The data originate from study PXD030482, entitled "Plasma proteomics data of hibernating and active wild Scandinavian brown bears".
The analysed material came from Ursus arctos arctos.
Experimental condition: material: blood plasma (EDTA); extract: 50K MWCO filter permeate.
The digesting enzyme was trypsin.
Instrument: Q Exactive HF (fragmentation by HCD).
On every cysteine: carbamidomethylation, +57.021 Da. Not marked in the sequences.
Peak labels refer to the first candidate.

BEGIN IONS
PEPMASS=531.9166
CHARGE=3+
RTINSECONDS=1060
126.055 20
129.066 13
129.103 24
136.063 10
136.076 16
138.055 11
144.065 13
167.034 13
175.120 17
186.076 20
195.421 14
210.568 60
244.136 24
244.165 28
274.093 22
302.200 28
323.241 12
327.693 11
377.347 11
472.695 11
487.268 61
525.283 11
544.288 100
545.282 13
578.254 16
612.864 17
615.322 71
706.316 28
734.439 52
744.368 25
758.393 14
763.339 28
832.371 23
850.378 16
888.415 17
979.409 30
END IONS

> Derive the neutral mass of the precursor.
The expression (m/z − 1.00728) × 3 evaluates to 1592.728 Da.

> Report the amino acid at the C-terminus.
Arginine, written R.

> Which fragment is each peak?
ion	m/z
y5+	544.288
y6+	615.322
y4+	487.268
b8+	979.409
b5+	706.316
b6+	763.339
y7+	744.368
y4++	244.136
b7-H2O+	832.371
y1+	175.120
y9+	888.415
b7+	850.378
Imm-Y	136.076
b4+	578.254
int(AG)	129.066

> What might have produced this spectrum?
{"YREEQGSEAGPQSR": "99%"}

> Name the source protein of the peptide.
Drebrin-like protein (DBNL, A0A452QJ97, Ursus americanus), residues 224 to 237; it is shared, with other genes numbering 1.

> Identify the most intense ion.
That's y5+ at m/z 544.288, in other words the last 5 residues (GPQSR), charge 1+.

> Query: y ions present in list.
y1, y4, y5, y6, y7 and y9.